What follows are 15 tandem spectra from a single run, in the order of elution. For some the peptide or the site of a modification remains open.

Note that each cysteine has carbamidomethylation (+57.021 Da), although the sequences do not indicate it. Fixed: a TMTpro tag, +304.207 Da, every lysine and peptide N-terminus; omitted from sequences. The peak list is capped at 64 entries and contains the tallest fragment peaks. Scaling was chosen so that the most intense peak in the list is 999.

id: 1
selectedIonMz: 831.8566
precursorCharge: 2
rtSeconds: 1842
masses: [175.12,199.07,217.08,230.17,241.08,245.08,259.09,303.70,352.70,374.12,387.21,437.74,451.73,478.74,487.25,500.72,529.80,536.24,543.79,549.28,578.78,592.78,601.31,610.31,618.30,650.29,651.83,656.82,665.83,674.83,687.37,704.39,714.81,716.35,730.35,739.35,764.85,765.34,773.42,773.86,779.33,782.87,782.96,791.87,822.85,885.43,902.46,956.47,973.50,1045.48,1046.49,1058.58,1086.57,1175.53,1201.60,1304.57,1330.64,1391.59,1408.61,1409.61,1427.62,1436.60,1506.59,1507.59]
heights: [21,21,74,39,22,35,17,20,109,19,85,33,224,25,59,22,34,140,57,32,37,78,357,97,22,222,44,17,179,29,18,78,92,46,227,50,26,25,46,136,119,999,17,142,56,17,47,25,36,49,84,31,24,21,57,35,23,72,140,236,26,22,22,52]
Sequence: ARGDS[Phospho]EALDEES
Match probability: 0.98
Explained intensity: 63%
Ion assignments: y(2)-H2O (217.08), int(EE-H2O) (241.08), int(DE) (245.08), int(EE) (259.09), int(DEE) (374.12), b(6)-H3PO4++ (451.73), b(7)-H3PO4++ (487.25), b(6)++ (500.72), b(7)++ (536.24), b(8)-H3PO4++ (543.79), b(8)++ (592.78), b(9)-H3PO4++ (601.31), b(9)++ (650.29), b(10)-H3PO4++ (665.83), b(4)-NH3 (687.37), b(4) (704.39), b(10)++ (714.81), b(11)-H3PO4++ (730.35), b(5)-H3PO4 (773.42), b(11)++ (779.33), precursor-H3PO4++ (782.87), precursor-H2O++ (822.85), b(6)-H3PO4 (902.46), b(7)-H3PO4 (973.50), b(8)-H3PO4 (1086.57), b(9)-H3PO4 (1201.60), b(10)-H3PO4 (1330.64)

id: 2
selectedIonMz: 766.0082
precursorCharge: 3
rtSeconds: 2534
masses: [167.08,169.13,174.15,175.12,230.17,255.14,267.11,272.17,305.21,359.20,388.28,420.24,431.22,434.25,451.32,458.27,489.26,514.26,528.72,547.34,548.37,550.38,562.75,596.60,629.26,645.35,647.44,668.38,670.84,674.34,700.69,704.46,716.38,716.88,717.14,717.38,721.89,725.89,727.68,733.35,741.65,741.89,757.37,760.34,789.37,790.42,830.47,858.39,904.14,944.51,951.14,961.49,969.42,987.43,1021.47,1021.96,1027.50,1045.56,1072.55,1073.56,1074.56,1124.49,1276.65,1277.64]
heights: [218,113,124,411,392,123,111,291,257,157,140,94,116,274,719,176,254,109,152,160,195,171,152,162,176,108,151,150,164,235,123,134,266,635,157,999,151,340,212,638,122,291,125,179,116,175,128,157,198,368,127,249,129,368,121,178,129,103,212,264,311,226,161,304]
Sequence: no confident match

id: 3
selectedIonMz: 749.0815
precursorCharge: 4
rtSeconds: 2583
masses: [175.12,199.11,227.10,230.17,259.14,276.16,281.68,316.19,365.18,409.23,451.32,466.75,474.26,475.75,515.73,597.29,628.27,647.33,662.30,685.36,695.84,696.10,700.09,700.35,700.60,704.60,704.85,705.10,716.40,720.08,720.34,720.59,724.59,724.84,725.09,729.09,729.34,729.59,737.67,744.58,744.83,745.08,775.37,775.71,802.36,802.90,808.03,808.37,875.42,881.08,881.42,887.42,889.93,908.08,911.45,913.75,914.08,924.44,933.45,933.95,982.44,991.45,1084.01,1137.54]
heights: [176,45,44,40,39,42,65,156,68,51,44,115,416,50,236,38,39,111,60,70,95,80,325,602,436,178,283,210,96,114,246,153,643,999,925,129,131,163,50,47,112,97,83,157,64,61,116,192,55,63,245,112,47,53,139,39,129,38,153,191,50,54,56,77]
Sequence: TRS[Phospho]WDSSSPVDRPEPEAAS[Phospho]PTTR
Match probability: 0.90
Also possible: T[Phospho]RSWDSSSPVDRPEPEAAS[Phospho]PTTR - 0.05
Too few site-determining ions to place the modification firmly.
Explained intensity: 52%
Ion assignments for the leading candidate: y(1) (175.12), y(2)-NH3 (259.14), y(2) (276.16), b(2)++ (281.68), b(3)-H3PO4++ (316.19), b(3)++ (365.18), b(4)-H3PO4++ (409.23), b(5)-H3PO4++ (466.75), y(4) (474.26), b(5)++ (515.73), b(8)-H3PO4++ (597.29), y(12)-H3PO4++ (647.33), b(14)+++ (662.30), y(7)-H3PO4 (685.36), precursor-H3PO4++++ (724.59), precursor-H3PO4++++ isotope (724.84), precursor-H3PO4++++ 2nd isotope (725.09), b(16)+++ (737.67), precursor-H2O++++ (744.58), precursor-NH3++++ (744.83), precursor-NH3++++ isotope (745.08), y(15)-H3PO4++ (802.90), y(17)-H3PO4++ (889.93), y(9)-H3PO4 (911.45), y(18)-H3PO4++ (933.45), y(18)-H3PO4++ isotope (933.95), y(18)++ (982.44), y(20)-H3PO4++ (1084.01), y(11)-H3PO4 (1137.54)

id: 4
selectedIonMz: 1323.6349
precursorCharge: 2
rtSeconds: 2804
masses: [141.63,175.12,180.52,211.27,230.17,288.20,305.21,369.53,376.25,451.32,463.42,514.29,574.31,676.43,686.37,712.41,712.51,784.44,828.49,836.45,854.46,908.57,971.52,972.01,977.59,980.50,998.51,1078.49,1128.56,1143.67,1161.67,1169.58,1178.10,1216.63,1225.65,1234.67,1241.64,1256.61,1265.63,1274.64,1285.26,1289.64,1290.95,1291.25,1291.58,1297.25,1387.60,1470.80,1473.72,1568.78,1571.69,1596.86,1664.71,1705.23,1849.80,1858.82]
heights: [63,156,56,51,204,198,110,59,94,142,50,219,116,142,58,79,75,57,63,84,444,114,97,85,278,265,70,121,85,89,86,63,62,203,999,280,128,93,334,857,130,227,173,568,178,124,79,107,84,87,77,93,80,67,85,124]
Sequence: GNKS[Phospho]PSPPDGS[Phospho]PAATPEIR
Match probability: 0.98
Explained intensity: 39%
Ion assignments: y(1) (175.12), y(2) (288.20), cleaved tag (305.21), y(4) (514.29), y(8) (854.46), b(3) (908.57), b(4)-H3PO4 (977.59), y(10)-H3PO4 (980.50), y(10) (1078.49), b(6)-H3PO4 (1161.67), b(6)-H2O (1241.64), precursor-H3PO4++ (1274.64), y(13)-H3PO4 (1289.64), b(9)-H3PO4 (1470.80), y(15)-H3PO4 (1473.72), b(9) (1568.78), y(15) (1571.69)

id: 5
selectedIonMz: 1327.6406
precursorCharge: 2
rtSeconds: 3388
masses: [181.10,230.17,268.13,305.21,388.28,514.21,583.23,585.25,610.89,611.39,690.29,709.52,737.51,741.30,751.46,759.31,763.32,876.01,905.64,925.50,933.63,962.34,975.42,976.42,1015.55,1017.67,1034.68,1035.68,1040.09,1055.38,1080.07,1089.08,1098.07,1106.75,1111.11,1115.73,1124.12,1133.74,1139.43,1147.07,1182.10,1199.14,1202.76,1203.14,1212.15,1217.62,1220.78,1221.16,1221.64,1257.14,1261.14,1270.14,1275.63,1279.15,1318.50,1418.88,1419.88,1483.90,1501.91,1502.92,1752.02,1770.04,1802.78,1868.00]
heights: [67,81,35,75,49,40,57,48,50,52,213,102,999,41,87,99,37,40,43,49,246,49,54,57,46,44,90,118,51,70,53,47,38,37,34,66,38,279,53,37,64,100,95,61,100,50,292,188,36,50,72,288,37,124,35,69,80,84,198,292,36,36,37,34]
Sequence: KPVTVSPTT[Phospho]PTS[Phospho]PTEGEAS
Match probability: 0.90
Explained intensity: 56%
Ion assignments: cleaved tag (305.21), int(PTEGE) (514.21), int(PTEGEA) (585.25), y(7) (690.29), a(1) (709.52), b(1) (737.51), b(9)-H3PO4++ (751.46), y(8)-H3PO4 (759.31), a(3) (905.64), b(3) (933.63), b(4) (1034.68), y(10) (1055.38), b(5)-H2O (1115.73), b(5) (1133.74), b(6)-H2O (1202.76), b(6) (1220.78), b(8) (1418.88), b(8) isotope (1419.88), b(9)-H3PO4 (1501.91), b(9)-H3PO4 isotope (1502.92)

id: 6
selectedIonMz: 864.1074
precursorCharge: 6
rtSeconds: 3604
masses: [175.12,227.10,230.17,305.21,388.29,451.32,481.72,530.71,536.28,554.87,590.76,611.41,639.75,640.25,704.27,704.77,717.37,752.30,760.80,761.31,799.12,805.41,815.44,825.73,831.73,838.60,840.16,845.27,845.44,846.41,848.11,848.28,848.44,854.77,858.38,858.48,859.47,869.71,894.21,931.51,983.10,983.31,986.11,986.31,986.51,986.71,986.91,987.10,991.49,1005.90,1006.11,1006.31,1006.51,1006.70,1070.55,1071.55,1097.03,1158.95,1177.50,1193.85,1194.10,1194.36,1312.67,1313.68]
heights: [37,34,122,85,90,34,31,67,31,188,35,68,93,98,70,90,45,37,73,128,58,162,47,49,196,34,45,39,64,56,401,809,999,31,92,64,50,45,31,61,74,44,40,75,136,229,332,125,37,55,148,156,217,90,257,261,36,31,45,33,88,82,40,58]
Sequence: no confident match

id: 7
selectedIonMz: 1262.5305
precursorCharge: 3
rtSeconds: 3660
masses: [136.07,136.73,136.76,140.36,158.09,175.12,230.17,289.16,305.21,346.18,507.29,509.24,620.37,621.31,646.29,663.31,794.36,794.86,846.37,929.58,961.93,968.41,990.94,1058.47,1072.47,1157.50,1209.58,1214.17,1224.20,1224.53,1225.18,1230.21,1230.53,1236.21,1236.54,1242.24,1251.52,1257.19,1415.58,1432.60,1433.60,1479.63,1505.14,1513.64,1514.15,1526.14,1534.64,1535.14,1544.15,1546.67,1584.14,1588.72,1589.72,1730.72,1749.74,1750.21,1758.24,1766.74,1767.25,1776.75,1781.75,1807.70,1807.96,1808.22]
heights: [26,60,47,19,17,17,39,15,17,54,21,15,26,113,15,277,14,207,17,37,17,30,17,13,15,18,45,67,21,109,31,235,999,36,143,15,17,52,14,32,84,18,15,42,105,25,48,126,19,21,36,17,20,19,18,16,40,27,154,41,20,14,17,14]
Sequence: no peptide assigned

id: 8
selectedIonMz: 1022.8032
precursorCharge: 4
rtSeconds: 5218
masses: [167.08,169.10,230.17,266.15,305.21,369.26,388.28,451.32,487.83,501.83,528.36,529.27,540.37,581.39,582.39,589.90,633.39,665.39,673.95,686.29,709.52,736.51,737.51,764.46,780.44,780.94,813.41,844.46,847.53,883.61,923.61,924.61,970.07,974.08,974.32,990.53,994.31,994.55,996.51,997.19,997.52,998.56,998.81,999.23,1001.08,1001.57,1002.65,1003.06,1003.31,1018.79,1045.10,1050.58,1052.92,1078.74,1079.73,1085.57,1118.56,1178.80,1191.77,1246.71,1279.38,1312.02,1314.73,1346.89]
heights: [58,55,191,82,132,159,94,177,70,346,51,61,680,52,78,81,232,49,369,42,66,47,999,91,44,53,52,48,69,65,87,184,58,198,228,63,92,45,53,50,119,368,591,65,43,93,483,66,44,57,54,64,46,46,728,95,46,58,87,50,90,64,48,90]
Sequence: KPPAPPS[Phospho]PVQSQSPSTNWS[Phospho]PAVPVKK
Match probability: 0.50
Also possible: KPPAPPS[Phospho]PVQSQSPS[Phospho]TNWSPAVPVKK - 0.25; KPPAPPS[Phospho]PVQSQS[Phospho]PSTNWSPAVPVKK - 0.10; KPPAPPS[Phospho]PVQSQSPST[Phospho]NWSPAVPVKK - 0.10
Too few site-determining ions to place the modification firmly.
Ion assignments for the leading candidate: int(PA) (169.10), int(PPA) (266.15), cleaved tag (305.21), b(1)++ (369.26), y(1) (451.32), b(4)++ (501.83), y(4)++ (540.37), y(5)-NH3++ (581.39), y(5)++ (589.90), b(7)-H3PO4++ (633.39), y(7)++ (673.95), int(PPS[Phospho]PVQ) (686.29), a(1) (709.52), b(1) (737.51), b(9)++ (780.44), b(9)++ isotope (780.94), b(10)++ (844.46), y(2) (883.61), y(13)-H3PO4++ (1001.08), b(4) (1002.65), y(4) (1079.73), y(5) (1178.80), y(7) (1346.89)

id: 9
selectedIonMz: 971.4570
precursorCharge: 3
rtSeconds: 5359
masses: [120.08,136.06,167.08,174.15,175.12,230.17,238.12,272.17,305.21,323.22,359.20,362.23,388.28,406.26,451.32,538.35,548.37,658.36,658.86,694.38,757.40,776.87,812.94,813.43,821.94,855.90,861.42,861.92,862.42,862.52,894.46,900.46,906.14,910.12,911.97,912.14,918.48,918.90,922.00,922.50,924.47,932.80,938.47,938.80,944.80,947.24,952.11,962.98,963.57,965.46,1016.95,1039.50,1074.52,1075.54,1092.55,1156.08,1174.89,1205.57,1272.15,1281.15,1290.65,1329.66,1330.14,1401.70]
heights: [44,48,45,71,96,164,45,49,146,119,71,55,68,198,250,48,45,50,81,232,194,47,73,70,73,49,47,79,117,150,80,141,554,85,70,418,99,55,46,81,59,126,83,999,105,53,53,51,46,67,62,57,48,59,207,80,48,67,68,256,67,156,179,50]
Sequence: TPFGPLS[Phospho]SRSAPAS[Phospho]PTHPGLMSPR
Match probability: 0.30
Also possible: TPFGPLSSRS[Phospho]APAS[Phospho]PTHPGLMSPR - 0.30; TPFGPLSS[Phospho]RSAPAS[Phospho]PTHPGLMSPR - 0.25
Too few site-determining ions to place the modification firmly.
Ion assignments for the leading candidate: F immonium (120.08), y(1) (175.12), y(2) (272.17), cleaved tag (305.21), y(3) (359.20), b(1) (406.26), b(10)-H3PO4++ (658.86), b(11)-H3PO4++ (694.38), y(7) (757.40), b(14)-H3PO4++ (861.92), b(14)-H3PO4++ isotope (862.42), y(8) (894.46), precursor-H3PO4+++ (938.80), precursor-H2O+++ (965.46), y(10) (1092.55), y(13)-H3PO4 (1329.66)

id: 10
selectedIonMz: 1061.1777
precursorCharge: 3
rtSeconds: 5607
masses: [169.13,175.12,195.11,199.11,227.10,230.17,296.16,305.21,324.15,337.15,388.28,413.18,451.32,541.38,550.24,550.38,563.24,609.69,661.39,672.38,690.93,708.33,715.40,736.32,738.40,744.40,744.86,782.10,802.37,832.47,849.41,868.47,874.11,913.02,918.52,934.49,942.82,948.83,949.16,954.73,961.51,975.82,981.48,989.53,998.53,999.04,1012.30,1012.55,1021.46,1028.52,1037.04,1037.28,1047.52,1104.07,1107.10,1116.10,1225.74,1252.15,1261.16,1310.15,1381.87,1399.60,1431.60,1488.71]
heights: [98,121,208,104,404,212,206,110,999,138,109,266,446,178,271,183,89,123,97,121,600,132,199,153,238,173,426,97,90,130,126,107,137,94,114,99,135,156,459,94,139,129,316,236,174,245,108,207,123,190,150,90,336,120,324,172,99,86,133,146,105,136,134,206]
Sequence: unidentified

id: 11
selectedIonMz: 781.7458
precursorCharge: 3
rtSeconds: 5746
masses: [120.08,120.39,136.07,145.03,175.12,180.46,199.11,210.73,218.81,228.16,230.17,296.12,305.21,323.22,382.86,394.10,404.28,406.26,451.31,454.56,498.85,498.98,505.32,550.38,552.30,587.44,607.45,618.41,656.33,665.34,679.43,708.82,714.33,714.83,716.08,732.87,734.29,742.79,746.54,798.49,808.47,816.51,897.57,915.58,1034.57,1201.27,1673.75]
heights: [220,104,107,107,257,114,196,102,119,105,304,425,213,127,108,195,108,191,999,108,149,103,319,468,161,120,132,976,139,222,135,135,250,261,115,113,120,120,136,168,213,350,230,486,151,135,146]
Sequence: unassigned

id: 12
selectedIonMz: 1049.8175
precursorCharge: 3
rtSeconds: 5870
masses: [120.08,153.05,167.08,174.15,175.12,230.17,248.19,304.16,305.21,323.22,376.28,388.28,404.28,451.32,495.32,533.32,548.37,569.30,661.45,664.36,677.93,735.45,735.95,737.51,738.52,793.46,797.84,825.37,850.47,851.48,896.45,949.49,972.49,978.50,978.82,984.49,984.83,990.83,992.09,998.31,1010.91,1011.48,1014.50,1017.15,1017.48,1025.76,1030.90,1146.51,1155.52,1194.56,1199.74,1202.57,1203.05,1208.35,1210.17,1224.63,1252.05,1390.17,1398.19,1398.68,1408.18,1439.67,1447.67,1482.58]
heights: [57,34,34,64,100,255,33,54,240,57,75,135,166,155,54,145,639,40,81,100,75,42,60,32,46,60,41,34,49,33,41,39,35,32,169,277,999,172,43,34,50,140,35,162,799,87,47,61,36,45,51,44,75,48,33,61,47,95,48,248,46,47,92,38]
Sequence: VEMYS[Phospho]GS[Phospho]DDDDDFNKLPK
Match probability: 0.85
Also possible: VEMY[Phospho]S[Phospho]GSDDDDDFNKLPK - 0.05; VEMY[Phospho]SGS[Phospho]DDDDDFNKLPK - 0.05
Too few site-determining ions to place the modification firmly.
Explained intensity: 29%
Ion assignments for the leading candidate: F immonium (120.08), cleaved tag (305.21), a(1) (376.28), b(1) (404.28), y(1) (451.32), b(2) (533.32), y(2) (548.37), y(3) (661.45), b(3) (664.36), y(6)++ (677.93), y(7)++ (735.45), y(7)++ isotope (735.95), y(9)++ (850.47), b(5)-H3PO4 (896.45), precursor-H3PO4+++ (1017.15)

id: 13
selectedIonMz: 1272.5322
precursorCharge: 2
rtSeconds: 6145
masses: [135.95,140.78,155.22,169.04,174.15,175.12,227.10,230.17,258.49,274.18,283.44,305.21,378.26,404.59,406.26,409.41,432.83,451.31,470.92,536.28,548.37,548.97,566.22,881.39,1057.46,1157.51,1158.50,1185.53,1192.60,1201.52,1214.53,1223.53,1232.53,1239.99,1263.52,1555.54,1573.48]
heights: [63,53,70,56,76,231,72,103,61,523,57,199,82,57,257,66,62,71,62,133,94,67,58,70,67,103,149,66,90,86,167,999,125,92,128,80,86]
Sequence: not identified

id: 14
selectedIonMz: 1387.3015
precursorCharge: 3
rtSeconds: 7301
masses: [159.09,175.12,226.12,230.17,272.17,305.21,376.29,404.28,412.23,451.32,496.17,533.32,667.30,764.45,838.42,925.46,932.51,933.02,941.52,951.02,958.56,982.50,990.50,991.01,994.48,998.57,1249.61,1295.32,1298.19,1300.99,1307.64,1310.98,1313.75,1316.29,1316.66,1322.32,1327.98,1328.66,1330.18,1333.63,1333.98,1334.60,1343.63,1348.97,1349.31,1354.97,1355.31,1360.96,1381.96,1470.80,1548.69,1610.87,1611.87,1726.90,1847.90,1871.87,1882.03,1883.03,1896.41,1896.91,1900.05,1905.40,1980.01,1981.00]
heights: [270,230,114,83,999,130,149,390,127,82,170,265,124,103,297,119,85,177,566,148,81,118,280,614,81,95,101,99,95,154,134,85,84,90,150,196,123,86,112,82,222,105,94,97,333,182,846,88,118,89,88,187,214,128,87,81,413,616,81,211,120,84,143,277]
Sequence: VEM[Oxidation]GTSS[Phospho]QNDVDMSWIPQETLNQINKAS[Phospho]PR
Match probability: 0.70
Also possible: VEM[Oxidation]GTSSQNDVDMS[Phospho]WIPQETLNQINKAS[Phospho]PR - 0.10; VEM[Oxidation]GTS[Phospho]SQNDVDMSWIPQETLNQINKAS[Phospho]PR - 0.10
Too few site-determining ions to place the modification firmly.
Ion assignments for the leading candidate: W immonium (159.09), y(1) (175.12), y(2) (272.17), cleaved tag (305.21), a(1) (376.29), b(1) (404.28), y(4)-H3PO4 (412.23), b(2) (533.32), y(11)-H3PO4++ (764.45), b(5) (838.42), b(6) (925.46), y(14)-H3PO4++ (941.52), y(6)-H3PO4 (958.56), y(14)++ (990.50), y(14)++ isotope (991.01), b(7)-H3PO4 (994.48), y(9)-H3PO4 (1313.75), y(14)-H3PO4 (1882.03), y(14)-H3PO4 isotope (1883.03), y(14) (1980.01), y(14) isotope (1981.00)

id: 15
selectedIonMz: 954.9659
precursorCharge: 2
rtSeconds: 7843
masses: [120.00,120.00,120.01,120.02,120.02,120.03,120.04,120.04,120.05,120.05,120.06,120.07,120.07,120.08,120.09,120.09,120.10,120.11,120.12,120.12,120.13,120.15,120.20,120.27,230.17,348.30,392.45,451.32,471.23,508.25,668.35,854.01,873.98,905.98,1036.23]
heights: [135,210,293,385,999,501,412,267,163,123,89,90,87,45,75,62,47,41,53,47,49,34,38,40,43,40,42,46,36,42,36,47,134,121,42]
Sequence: no reliable match

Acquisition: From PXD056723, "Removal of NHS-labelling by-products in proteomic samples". Species in the dataset: Homo sapiens and Bos taurus. Recorded for this sample: strain: Expi293; material: cell line tryptic peptides; treatment: pooled quench conditions; extract: phosphopeptide enriched (Zr IMAC); pooled channels: Tris, hydroxylamine, methylamine quench. The proteins underwent trypsin digestion. MS instrument: Orbitrap Ascend | fragmentation: HCD.